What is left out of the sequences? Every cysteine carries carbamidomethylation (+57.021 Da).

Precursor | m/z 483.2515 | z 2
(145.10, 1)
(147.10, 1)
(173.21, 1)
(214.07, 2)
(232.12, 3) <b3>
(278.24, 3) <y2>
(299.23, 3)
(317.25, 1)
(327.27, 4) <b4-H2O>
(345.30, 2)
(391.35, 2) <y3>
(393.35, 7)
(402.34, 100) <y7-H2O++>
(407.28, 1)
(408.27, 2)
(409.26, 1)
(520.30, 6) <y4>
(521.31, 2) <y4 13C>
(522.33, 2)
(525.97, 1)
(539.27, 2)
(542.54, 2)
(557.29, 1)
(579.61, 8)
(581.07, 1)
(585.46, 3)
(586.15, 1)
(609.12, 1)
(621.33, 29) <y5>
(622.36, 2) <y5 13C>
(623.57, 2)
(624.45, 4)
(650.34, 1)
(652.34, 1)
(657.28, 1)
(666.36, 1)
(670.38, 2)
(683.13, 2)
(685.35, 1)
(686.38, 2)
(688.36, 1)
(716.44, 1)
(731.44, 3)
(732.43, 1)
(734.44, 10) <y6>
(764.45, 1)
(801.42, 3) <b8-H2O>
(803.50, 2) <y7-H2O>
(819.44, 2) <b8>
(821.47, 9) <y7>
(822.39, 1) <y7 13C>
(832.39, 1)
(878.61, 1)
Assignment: SGSLTEIMK
Assignment confidence: very strong
Calculated mass: 964.4899 Da | Error: -1.5 ppm | Intensity explained: 71% | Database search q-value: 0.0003 | Measured neutral mass: 964.488 Da | Residues whose order the peaks leave open: S1-G2

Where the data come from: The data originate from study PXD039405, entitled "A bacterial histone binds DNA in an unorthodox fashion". Sample conditions: organism: Bdellovibrio bacteriovorus; material: cells; extract: sucrose gradient top fraction (soluble cytosolic proteins); method: LTQ Orbitrap Velos, CID, 120 min stepped gradient. Protease: trypsin. Note that fragmentation was by CID. Low-resolution MS/MS; allow 0.5 m/z on fragment masses.